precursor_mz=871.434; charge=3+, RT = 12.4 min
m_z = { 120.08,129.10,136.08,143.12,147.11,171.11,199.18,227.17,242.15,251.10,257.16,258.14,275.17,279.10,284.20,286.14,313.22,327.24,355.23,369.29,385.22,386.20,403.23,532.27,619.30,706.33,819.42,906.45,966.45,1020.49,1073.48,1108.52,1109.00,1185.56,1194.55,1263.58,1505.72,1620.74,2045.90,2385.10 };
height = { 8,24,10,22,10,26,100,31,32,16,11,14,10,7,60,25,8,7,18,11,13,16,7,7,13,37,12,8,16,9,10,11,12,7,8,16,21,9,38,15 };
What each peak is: 147.11: y1 +K; 275.17: y2 +Q; 403.23: y3 +Q; 532.27: y4 +E; 619.30: y5 +S; 706.33: y6 +S; 819.42: y7 +L; 906.45: y8 +S; 1020.49: y9 +N; 1263.58: y11 +DQ; 1505.72: y14 +GGK; 1620.74: y15 +D; 2045.90: y18 +DYF; 1108.52: y20(2+) +AV; 227.17: b2 +LI; 284.20: b3 +G; 129.10: y1-H2O; 257.16: y2-H2O; 258.14: y2-NH3; 385.22: y3-H2O; 386.20: y3-NH3; 199.18: a2; 143.12: int. IG-CO; 171.11: int. IG; 242.15: int. GLA; 251.10: int. DY-CO; 279.10: int. DY; 286.14: int. AVD; 355.23: int. IGLA; 120.08: Imm-F; 136.08: Imm-Y
Sequence: LIGLAVDYFDGGKDQNSLSSEQQK
Match confidence: 99%
Elemental formula: C113H178N30O41
Order not shown by the fragments: A5-V6, D7-F9, G11-K13, D14-Q15

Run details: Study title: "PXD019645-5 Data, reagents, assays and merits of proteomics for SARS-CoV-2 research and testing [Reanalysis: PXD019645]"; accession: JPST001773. Proteins were proteolysed with trypsin. Instrument | Orbitrap Fusion Lumos.